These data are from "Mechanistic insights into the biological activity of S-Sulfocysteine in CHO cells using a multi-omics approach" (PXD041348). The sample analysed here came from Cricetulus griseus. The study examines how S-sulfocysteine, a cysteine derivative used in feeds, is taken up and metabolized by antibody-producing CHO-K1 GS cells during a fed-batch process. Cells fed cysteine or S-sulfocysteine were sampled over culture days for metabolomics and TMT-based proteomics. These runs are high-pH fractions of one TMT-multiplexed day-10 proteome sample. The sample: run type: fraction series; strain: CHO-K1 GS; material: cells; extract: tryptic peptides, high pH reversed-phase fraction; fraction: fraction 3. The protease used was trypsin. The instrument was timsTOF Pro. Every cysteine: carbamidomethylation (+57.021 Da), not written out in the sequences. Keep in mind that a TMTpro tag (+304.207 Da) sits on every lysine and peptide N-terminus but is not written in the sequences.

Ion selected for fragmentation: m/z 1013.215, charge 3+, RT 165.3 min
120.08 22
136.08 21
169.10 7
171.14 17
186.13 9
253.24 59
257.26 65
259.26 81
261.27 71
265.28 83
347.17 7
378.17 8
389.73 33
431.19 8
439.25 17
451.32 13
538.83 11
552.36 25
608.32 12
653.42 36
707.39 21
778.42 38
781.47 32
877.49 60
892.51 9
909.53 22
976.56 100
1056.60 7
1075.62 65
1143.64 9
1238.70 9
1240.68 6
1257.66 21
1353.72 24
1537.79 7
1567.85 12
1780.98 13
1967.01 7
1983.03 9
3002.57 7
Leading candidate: DSTVAVVVYDITNVNSFQQTTK
Probability: 99%
Calculated mass: 3036.6265 Da
Share of listed intensity explained: 53%
Cleavages seen: 17 of 21
Precursor neutral mass: 3036.623 Da
Order not shown by the fragments: D1-T3, I11-T12, N13-V14
Fragment matches: 451.32 [y1], 552.36 [y2], 653.42 [y3], 781.47 [y4], 909.53 [y5], 1056.60 [y6], 1143.64 [y7], 1257.66 [y8], 608.32 [b3], 707.39 [b4], 778.42 [b5], 877.49 [b6], 976.56 [b7], 1075.62 [b8], 1238.70 [b9], 1353.72 [b10], 1567.85 [b12], 1780.98 [b14], 892.51 [y5-NH3], 120.08 [Imm-F], 136.08 [Imm-Y]